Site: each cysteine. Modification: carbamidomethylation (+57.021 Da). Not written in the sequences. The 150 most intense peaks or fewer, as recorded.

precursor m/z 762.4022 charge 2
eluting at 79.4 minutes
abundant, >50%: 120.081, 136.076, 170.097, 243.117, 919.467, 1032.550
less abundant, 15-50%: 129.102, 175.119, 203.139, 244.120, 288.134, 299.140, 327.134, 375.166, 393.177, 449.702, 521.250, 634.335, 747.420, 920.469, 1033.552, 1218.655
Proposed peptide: ASFSVLGDILGSAMR 99%
Modified residues: none | Chemical formula: C66H110N18O21S | Calculated monoisotopic mass: 1522.7814 Da | Precursor error: +5.6 ppm | Explained intensity: 53% | Cleavages seen: 7 of 14 | Neutral mass: 1522.790 Da | Residues whose order the peaks leave open: A1-S4, G7-D8, G11-M14
Peak labels:
imm(F): 120.081
y10: 1032.550
y9: 919.467
y10 M+1: 1033.552
b4-18: 375.166
y9 M+1: 920.469
y1: 175.119
y7: 747.420
y5: 521.250
b3-18: 288.134
y6: 634.335
b4: 393.177

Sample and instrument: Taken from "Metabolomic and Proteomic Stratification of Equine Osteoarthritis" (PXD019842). The biological source of the sample is Equus caballus. The sample: material: synovial fluid; extract: ProteoMiner depleted. enzyme=trypsin. These spectra were measured on Q Exactive.